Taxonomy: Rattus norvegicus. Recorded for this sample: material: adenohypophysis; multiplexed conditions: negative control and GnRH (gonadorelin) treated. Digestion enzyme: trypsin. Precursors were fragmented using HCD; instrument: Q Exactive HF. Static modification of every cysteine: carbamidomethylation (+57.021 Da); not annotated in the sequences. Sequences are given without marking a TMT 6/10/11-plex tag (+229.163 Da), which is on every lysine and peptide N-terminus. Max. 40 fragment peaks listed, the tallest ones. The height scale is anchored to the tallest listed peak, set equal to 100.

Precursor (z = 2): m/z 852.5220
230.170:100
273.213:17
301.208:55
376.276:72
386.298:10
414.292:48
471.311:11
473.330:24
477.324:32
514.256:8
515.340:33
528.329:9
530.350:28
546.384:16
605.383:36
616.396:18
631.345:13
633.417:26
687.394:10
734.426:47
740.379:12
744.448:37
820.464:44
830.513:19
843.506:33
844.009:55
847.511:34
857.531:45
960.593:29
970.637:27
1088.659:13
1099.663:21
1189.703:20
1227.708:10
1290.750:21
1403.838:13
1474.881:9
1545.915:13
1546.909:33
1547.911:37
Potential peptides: {"ALTTQLIEQTK": 0.99}
Theoretical neutral mass: 1703.0235 Da | Mass error: +3.5 ppm | Matched intensity: 66% | Cleavages seen: 10 of 10 | Measured neutral mass: 1703.029 Da
Fragment annotation: 230.170 = whole tag; 273.213 = a1; 301.208 = b1; 376.276 = y1; 386.298 = a2; 414.292 = b2; 477.324 = y2; 515.340 = b3; 605.383 = y3; 734.426 = y4; 744.448 = b5; 844.009 = precursor-NH3++; 847.511 = y5; 857.531 = b6; 960.593 = y6; 1088.659 = y7; 1099.663 = b8; 1189.703 = y8; 1227.708 = b9; 1290.750 = y9; 1403.838 = y10